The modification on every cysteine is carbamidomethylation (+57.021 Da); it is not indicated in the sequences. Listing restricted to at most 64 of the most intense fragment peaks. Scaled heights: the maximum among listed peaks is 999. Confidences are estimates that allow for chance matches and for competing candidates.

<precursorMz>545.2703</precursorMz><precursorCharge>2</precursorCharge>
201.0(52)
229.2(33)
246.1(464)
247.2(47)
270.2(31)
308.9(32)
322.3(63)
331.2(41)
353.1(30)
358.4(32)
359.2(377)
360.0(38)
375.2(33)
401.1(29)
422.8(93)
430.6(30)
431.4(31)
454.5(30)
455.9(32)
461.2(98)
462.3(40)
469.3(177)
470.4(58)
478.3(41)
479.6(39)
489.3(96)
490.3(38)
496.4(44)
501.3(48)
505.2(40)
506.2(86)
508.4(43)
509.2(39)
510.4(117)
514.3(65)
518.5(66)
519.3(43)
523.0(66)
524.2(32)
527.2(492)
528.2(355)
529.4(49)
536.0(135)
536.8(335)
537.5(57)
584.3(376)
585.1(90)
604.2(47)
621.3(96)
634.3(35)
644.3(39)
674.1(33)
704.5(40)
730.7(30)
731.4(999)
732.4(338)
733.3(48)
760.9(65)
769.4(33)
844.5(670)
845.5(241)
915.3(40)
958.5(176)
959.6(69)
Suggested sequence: MNLFDFFR (confidence 50%); else MNIFDFFR (confidence 50%)
Precursor neutral mass: 1088.526 Da
Marked peaks for the leading candidate: 322.3 y2 +FR, 469.3 y3 +F, 584.3 y4 +D, 731.4 y5 +F, 844.5 y6 +L, 422.8 y6^2+, 958.5 y7 +N, 246.1 b2 +MN, 359.2 b3 +L, 506.2 b4 +F, 621.3 b5 +D, 229.2 b2-NH3, 489.3 b4-NH3, 604.2 b5-NH3, 331.2 a3, 478.3 a4, 536.0 precursor-H2O^2+, 360.0 b3 iso1, 470.4 y3 iso1, 490.3 b4-NH3 iso1, 585.1 y4 iso1, 732.4 y5 iso1, 845.5 y6 iso1, 959.6 y7 iso1

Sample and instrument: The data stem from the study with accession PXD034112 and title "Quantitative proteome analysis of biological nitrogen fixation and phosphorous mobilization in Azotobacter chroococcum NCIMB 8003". Recorded for this sample: organism: Azotobacter chroococcum; strain: NCIMB 8003; material: cells. The proteins had been digested by trypsin. Instrument used: Orbitrap Fusion. Fragmentation used: CID. Fragments were measured at unit resolution, so match them within 0.5 m/z.